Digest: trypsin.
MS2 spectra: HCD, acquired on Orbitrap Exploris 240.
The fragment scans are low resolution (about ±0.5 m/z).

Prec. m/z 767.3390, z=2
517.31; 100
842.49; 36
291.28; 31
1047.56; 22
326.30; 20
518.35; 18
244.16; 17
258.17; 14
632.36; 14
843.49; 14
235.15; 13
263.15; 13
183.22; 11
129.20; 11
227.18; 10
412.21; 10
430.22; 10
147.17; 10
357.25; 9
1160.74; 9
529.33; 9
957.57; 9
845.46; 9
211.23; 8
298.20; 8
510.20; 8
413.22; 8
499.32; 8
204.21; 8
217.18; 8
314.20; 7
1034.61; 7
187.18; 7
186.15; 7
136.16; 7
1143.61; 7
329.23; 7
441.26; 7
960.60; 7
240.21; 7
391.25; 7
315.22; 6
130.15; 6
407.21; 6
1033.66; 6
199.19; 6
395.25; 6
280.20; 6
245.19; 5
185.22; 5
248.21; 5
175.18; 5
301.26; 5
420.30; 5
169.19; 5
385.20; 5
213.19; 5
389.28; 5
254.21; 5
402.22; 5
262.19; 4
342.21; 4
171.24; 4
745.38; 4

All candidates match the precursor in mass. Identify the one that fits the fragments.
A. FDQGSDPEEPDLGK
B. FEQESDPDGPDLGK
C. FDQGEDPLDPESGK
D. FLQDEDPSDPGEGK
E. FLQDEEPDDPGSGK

FDQGEDPLDPESGK, candidate C.

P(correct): 0.99
Assigned peaks: 147.17 y1, 204.21 y2, 291.28 y3, 517.31 y5, 632.36 y6, 745.38 y7, 842.49 y8, 957.57 y9, 1143.61 y11, 263.15 b2, 391.25 b3, 129.20 y1-H2O, 186.15 y2-H2O, 187.18 y2-NH3, 402.22 y4-H2O, 499.32 y5-H2O, 430.22 b4-H2O, 235.15 a2, 518.35 y5 isotope, 843.49 y8 isotope